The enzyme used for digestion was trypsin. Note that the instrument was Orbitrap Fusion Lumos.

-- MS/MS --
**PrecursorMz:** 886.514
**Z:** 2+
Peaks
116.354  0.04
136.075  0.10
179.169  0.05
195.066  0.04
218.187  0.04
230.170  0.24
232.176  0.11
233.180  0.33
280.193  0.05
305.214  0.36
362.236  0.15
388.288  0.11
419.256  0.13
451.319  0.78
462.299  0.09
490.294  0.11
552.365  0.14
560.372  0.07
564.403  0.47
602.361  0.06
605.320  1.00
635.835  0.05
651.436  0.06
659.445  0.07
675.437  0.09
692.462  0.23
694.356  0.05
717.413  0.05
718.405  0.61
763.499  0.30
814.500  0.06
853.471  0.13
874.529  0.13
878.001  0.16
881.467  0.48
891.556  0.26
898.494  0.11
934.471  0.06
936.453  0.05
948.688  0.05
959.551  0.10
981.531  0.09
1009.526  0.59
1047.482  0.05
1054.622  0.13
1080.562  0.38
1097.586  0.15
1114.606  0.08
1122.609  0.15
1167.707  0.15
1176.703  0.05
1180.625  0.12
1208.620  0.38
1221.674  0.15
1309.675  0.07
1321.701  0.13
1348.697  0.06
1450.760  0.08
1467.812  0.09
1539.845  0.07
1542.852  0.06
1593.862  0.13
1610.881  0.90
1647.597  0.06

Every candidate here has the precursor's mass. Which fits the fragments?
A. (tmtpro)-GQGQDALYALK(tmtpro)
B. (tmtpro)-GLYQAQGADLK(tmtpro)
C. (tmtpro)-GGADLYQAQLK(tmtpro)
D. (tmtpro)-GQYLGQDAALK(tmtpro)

Choice C ((tmtpro)-GGADLYQAQLK(tmtpro)).

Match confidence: 0.99
Fragment annotation: 451.319 (y1); 564.403 (y2); 692.462 (y3); 763.499 (y4); 891.556 (y5); 1054.622 (y6); 1167.707 (y7); 362.236 (b1); 419.256 (b2); 490.294 (b3); 605.320 (b4); 718.405 (b5); 881.467 (b6); 1009.526 (b7); 1080.562 (b8); 1208.620 (b9); 1321.701 (b10); 675.437 (y3-NH3); 874.529 (y5-NH3); 462.299 (a3); 853.471 (a6); 981.531 (a7); 1180.625 (a9); 878.001 (precursor-NH3^2); 136.075 (Imm-Y); 305.214 (whole tag)